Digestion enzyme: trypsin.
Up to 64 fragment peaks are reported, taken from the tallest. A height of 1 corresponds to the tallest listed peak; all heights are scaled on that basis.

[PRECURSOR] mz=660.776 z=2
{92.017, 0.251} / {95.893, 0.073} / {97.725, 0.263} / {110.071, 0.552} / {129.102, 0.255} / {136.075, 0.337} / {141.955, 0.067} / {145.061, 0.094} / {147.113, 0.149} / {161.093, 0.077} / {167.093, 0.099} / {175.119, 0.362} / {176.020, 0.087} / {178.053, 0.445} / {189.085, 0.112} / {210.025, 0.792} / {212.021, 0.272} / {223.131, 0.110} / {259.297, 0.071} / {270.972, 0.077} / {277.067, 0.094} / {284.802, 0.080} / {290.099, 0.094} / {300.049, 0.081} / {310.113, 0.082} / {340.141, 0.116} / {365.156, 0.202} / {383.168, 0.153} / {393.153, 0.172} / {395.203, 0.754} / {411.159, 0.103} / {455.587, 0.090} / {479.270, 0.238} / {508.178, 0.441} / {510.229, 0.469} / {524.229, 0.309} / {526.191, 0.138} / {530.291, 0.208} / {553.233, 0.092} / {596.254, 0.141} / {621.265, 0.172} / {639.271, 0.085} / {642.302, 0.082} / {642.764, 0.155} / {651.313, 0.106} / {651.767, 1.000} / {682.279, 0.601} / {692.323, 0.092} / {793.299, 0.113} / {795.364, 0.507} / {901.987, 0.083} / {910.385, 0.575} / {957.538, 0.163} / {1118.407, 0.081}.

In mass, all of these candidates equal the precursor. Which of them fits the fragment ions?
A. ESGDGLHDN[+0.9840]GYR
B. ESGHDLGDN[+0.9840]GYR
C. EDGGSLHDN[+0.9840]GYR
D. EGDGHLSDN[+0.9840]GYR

Candidate B: ESGHDLGDN[+0.9840]GYR.

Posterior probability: 99%
Peak identities: y1 at 175.119, y3 at 395.203, y4 at 510.229, y6 at 682.279, y7 at 795.364, y8 at 910.385, y9^2 at 524.229, y11^2 at 596.254, b4 at 411.159, b5 at 526.191, b6 at 639.271, b4-18 at 393.153, b5-18 at 508.178, b6-18 at 621.265, b8-18 at 793.299, a2 at 189.085, a4 at 383.168, p-18^2 at 651.767, int(SG) at 145.061, int(GHD) at 310.113, H immonium at 110.071, Y immonium at 136.075